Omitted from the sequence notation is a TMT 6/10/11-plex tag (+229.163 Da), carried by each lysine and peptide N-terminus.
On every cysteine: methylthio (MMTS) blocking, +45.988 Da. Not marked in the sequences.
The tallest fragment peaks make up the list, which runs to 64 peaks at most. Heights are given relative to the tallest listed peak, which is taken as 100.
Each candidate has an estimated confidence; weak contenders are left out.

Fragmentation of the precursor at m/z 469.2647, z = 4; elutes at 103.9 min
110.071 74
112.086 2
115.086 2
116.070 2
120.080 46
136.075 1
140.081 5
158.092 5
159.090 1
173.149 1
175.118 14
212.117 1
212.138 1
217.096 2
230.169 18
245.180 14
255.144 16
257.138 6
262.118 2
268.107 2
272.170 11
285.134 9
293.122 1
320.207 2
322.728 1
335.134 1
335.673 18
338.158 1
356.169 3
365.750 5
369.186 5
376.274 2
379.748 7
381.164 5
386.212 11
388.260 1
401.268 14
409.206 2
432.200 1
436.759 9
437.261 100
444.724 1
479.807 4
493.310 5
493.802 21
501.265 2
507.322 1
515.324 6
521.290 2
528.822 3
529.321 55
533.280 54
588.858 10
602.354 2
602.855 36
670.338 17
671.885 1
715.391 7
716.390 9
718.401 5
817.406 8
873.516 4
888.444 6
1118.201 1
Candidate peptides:
1) KGNDIAFHFNPR [0.99]
Chemical formula: C80[13C]8H134N22[15N]2O21
Calculated monoisotopic mass: 1873.0364 Da
Explained intensity: 81%
Bonds covered: 10 of 11
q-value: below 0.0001
Order not fixed by the main ion series: K1-G2
Peak labels:
  110.071 Imm-H
  112.086 Imm-R-NH3
  120.080 Imm-F
  158.092 y1-NH3
  175.118 y1
  230.169 intact tag
  255.144 y2-NH3
  257.138 FH-CO internal
  262.118 FN internal
  272.170 y2
  285.134 FH internal
  322.728 b2^2
  335.673 y5^2
  356.169 AFH internal
  369.186 y3-NH3
  379.748 b3^2
  386.212 y3
  409.206 y6^2
  432.200 FHF internal
  437.261 b4^2
  444.724 y7^2
  493.802 b5^2
  501.265 y8^2
  529.321 b6^2
  533.280 y4
  602.855 b7^2
  670.338 y5
  817.406 y6
  873.516 b4
  888.444 y7

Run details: The study covers Mus musculus and Rattus norvegicus. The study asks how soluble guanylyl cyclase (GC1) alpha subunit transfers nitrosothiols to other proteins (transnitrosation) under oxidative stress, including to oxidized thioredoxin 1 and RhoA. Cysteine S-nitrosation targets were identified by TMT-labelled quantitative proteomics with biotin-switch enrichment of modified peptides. Digestion of the proteins employed trypsin. Mass spectrometer: Q Exactive HF.